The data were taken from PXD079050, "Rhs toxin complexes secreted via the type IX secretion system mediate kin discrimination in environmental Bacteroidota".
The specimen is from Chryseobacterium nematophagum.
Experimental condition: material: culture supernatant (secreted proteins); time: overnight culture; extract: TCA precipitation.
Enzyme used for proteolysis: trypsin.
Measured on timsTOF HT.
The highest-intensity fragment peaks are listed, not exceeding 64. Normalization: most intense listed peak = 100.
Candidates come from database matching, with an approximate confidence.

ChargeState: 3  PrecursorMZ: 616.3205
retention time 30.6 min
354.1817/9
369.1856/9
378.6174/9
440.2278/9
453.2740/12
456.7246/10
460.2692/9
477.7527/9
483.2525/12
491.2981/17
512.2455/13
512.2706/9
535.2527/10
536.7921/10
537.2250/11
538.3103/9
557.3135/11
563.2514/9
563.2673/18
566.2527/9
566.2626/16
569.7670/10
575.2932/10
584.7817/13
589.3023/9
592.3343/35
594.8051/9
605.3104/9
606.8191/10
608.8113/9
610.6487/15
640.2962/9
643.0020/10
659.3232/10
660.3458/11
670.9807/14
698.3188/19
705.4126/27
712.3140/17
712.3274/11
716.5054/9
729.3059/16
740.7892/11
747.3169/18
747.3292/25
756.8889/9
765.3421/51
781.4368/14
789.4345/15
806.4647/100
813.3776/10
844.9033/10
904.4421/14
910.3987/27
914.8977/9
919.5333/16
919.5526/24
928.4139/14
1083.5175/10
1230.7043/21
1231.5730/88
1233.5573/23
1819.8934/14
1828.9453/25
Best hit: ETKAGDYYLTITESKK (probable)
PTMs: none
Calculated monoisotopic mass: 1845.9360 Da
Precursor error: +2.0 ppm
Share of listed intensity explained: 35%
Source protein: DUF3276 family protein (D1631_17570, A0A3M7TJG7)
Measured neutral mass: 1845.940 Da
Order taken from the database: E1-Y7, T12-K16
Peak assignments: y8++ = 460.2692, b9-H2O++ = 512.2455, b10-NH3++ = 563.2514, y5-NH3 = 575.2932, y5 = 592.3343, precursor-NH3+++ = 610.6487, y6 = 705.4126, b7-H2O = 747.3292, b7 = 765.3421, y7-NH3 = 789.4345, y7 = 806.4647, b8-H2O = 910.3987, y8 = 919.5526, b8 = 928.4139